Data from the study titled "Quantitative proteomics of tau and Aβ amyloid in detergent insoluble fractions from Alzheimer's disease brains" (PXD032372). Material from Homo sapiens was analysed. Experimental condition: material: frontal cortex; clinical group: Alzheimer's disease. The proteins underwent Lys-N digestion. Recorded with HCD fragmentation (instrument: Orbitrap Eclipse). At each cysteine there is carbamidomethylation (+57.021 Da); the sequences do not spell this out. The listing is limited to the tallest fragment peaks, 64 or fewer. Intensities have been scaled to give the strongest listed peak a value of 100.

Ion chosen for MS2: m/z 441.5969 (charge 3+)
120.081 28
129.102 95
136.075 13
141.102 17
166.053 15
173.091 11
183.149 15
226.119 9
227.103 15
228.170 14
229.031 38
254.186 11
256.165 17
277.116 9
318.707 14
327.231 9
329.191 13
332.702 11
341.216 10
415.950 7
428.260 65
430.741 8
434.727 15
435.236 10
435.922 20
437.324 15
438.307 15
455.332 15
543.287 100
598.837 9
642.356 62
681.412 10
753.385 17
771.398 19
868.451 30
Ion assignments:
ion	m/z
y2	173.091
y3	329.191
y4	428.260
y5	543.287
y6	642.356
y7	771.398
y8	868.451
y8(2+)	434.727
b2	228.170
b4	455.332
b6(2+)	341.216
y7-H2O	753.385
b4-H2O	437.324
b4-NH3	438.307
b6-NH3(2+)	332.702
prec-NH3(3+)	435.922
internal-PE	227.103
Matches: {"KVKVPEVDVRGP": "99%"}
Monoisotopic mass: 1321.7718 Da
Error: -2.2 ppm
Share of listed intensity explained: 57%
Backbone bonds with an ion: 8 of 11
Order not fixed by the main ion series: K1-V2, K3-V4, G11-P12